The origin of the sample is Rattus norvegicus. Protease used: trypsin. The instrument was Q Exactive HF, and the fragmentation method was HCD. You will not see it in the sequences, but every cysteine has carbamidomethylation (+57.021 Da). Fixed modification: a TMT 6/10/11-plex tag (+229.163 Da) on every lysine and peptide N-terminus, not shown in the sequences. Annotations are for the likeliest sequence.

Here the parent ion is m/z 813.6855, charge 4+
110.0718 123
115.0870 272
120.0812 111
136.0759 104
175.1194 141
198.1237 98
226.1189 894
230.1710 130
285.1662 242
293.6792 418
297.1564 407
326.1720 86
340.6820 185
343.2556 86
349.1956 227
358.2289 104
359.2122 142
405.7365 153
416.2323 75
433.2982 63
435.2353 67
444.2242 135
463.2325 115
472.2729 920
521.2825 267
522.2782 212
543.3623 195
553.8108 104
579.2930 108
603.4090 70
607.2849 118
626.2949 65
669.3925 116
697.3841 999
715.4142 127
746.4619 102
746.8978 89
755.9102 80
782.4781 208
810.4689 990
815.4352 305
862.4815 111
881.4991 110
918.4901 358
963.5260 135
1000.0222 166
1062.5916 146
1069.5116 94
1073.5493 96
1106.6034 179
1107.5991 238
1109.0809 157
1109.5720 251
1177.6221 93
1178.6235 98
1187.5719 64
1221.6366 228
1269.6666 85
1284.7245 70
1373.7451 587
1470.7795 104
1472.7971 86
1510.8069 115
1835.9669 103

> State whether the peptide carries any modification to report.
Modifications to report: none.

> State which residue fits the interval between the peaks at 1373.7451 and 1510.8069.
The spacing of 137.0618 matches histidine (H), whose residue mass is 137.0589.

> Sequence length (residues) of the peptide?
27 residues long.

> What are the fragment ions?
imm(H) = 110.0718, imm(F) = 120.0812, imm(Y) = 136.0759, y1 = 175.1194, int(PQ-CO) = 198.1237, int(PQ) = 226.1189, intact tag = 230.1710, int(PQA) = 297.1564, int(PVE) = 326.1720, b1 = 358.2289, int(PQAF) = 444.2242, int(PVEH) = 463.2325, b2 = 472.2729, y5 = 543.3623, int(PQAFY) = 607.2849, a4 = 669.3925, b4 = 697.3841, y7 = 715.4142, y14-H2O²⁺ = 746.8978, y14²⁺ = 755.9102, a5 = 782.4781, b5 = 810.4689, y8 = 862.4815, y17²⁺ = 918.4901, y9 = 963.5260, y18²⁺ = 1000.0222, y10 = 1062.5916, y19²⁺ = 1073.5493, y20²⁺ = 1109.0809, y11 = 1177.6221, y11+i = 1178.6235, y22²⁺ = 1221.6366, y23-NH3²⁺ = 1269.6666, y13 = 1373.7451, y14 = 1510.8069, y17 = 1835.9669

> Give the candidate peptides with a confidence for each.
QNPQLPQAFYPVEHPVDVTFGDILAAR (near certain)

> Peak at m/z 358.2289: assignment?
The ion at m/z 358.2289 is b1, corresponding to the first residue (Q), charge 1+.

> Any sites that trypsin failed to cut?
Zero missed sites.

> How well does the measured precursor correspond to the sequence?
The calculated m/z equals 813.6817; accordingly, the error equals +4.6 ppm.

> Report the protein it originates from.
Peptidylglycine alpha-amidating monooxygenase (Pam, P14925), residues 266 to 292.